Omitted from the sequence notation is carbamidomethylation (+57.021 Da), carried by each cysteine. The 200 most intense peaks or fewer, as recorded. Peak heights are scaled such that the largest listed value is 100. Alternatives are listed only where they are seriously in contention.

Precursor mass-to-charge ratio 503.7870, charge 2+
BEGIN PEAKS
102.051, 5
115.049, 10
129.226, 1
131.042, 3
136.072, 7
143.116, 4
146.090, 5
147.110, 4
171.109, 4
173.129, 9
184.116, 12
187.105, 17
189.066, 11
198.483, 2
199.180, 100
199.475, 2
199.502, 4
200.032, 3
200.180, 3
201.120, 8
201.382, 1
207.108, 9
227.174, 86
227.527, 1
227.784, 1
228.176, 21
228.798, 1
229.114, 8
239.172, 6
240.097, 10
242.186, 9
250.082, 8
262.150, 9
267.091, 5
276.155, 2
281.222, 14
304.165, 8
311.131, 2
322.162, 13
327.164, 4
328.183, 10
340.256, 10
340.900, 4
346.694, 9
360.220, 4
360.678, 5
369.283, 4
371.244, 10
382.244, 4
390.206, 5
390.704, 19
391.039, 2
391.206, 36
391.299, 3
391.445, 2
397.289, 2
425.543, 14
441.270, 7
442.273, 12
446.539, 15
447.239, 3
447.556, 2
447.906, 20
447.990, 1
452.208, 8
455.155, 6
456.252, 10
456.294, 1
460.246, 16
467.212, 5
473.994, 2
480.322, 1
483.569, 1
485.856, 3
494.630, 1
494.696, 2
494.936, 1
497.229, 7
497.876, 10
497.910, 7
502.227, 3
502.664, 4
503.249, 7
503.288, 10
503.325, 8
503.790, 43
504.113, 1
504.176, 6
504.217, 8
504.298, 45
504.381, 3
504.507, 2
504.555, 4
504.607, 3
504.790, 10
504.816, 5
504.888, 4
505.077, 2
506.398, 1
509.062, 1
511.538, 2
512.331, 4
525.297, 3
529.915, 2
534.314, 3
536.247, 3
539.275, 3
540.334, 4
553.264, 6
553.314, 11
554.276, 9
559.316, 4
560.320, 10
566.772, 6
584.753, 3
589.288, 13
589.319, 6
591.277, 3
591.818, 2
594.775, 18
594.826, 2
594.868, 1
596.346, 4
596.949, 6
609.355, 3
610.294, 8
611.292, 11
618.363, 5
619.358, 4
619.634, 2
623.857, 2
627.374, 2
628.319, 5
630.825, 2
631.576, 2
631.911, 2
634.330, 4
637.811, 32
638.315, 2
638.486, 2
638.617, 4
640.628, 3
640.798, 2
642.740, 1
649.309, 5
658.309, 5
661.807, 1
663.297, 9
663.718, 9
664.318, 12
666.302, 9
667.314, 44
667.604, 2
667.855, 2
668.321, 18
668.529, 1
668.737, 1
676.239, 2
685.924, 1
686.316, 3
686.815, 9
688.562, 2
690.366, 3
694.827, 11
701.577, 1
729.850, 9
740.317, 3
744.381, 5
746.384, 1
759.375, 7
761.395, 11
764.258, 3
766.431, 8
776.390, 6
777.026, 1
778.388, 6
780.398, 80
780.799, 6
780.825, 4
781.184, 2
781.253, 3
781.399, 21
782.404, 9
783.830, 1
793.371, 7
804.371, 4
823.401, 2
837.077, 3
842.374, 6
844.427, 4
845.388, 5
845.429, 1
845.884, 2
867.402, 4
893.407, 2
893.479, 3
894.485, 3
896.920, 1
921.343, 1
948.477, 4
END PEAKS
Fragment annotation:
m/z 262.15: y2
m/z 390.21: y3
m/z 553.26: y4
m/z 610.29: y5
m/z 667.31: y6
m/z 780.40: y7
m/z 390.70: y7++
m/z 893.48: y8
m/z 447.24: y8++
m/z 227.17: b2
m/z 340.26: b3
m/z 536.25: y4-NH3
m/z 649.31: y6-H2O
m/z 199.18: a2
m/z 503.79: precursor++
m/z 228.18: b2 13C
m/z 668.32: y6 13C
m/z 894.49: y8 13C
Possible sequences:
- ILLGGYQSR	0.99
PTMs: none
Formula: C45H75N13O13
Calculated mass: 1005.5607 Da
Precursor error: -1.3 ppm
Matched intensity: 31%
From protein: Cell division cycle 5-like protein (CDC5L, Q99459)

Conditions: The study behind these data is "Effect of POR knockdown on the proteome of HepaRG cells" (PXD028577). Source organism: Homo sapiens. The sample: strain: HepaRG; material: differentiated HepaRG cells. Digestion: trypsin. The instrument used was 6550 iFunnel Q-TOF LC/MS.